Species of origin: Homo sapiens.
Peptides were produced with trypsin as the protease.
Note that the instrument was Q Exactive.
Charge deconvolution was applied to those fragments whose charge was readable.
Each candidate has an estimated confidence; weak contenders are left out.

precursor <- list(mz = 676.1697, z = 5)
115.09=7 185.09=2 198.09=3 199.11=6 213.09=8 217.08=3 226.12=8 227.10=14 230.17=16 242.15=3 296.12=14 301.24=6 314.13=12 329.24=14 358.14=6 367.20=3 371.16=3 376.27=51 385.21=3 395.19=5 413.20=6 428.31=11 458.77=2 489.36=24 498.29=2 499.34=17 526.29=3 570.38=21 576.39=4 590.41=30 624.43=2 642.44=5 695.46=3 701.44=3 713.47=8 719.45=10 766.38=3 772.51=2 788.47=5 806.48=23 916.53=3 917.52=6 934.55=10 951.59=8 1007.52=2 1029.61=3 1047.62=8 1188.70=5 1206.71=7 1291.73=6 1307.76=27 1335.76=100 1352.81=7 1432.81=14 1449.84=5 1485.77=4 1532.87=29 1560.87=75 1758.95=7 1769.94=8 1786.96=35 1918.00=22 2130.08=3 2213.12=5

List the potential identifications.
* (tmt)-VVAAPQRPGTEPQPEMPDTVLQSETLK(tmt) (confidence 99%)

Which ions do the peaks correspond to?
376.27,y1+
489.36,y2+
590.41,y3+
719.45,y4+
806.48,y5+
934.55,y6+
1047.62,y7+
329.24,b1+
428.31,b2+
499.34,b3+
570.38,b4+
951.59,b7+
1206.71,b10+
1335.76,b11+
1432.81,b12+
1560.87,b13+
1786.96,b15+
1918.00,b16+
2130.08,b18+
701.44,y4-H2O+
788.47,y5-H2O+
916.53,y6-H2O+
917.52,y6-NH3+
458.77,y6-H2O++
1029.61,y7-H2O+
1188.70,b10-H2O+
1769.94,b15-NH3+
2213.12,b19-H2O+
301.24,a1+
1307.76,a11+
1532.87,a13+
185.09,PD-CO internal
199.11,EP-CO internal
213.09,PD internal
217.08,DT internal
226.12,PQ internal
227.10,EP internal
242.15,LQ internal
296.12,PDT-H2O internal
314.13,PDT internal
358.14,PEM internal
413.20,PDTV internal
526.29,PDTVL internal
230.17,cleaved tag

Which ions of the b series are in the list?
b1, b2, b3, b4, b7, b10, b11, b12, b13, b15, b16 and b18.